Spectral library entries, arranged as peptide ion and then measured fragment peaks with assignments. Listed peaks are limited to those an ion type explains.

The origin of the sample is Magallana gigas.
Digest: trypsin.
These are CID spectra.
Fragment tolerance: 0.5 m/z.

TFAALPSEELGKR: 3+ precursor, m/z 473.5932
221.2 13 a2
249.2 8 b2
456.3 4 y4-17
457.4 1 y4-17 13C
458.5 6 y8^2
514.9 5 y9^2
550.5 13 y10^2
586.0 100 y11^2
Confidence in the match: confident

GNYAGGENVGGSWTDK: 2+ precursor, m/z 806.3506
335.2 14 b3
363.2 9 y3
378.3 4 a4
406.2 9 b4
446.3 4 b5-17
549.3 13 y4
550.3 5 y4 13C
631.3 4 b7-18
632.3 12 b7-17
633.4 4 b7-17 13C
636.4 10 y5
639.3 9 y13^2
649.3 4 b7
693.4 21 y6
694.4 6 y6 13C
720.9 33 y14^2
732.4 6 y7-18
733.5 3 y7-18 13C
746.4 7 b8-17
750.4 100 y7
751.4 32 y7 13C
797.2 38 p-18^2
845.4 24 b9-17
846.4 12 b9-17 13C
849.5 16 y8
850.4 7 y8 13C
862.5 29 b9
863.4 8 b9 13C
902.5 8 b10-17
919.5 7 b10
963.5 42 y9
964.5 17 y9 13C
976.5 3 b11
1046.4 3 b12-17
1063.3 9 b12
1092.5 10 y10
1093.6 4 y10 13C
1149.6 21 y11
1150.6 10 y11 13C
1188.5 5 y12-18
1206.6 71 y12
1207.6 32 y12 13C
1249.6 3 b13
1277.6 25 y13
1278.6 17 y13 13C
1350.7 3 b14
1465.7 5 b15
1466.7 4 b15 13C
Confidence in the match: fairly confident

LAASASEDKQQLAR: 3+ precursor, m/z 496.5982
185.2 5 b2
435.5 3 y12^3
487.1 9 y4
538.0 11 y9^2
573.4 10 y10^2
617.1 18 y11^2
652.6 100 y12^2
688.1 17 y13^2
Confidence in the match: confident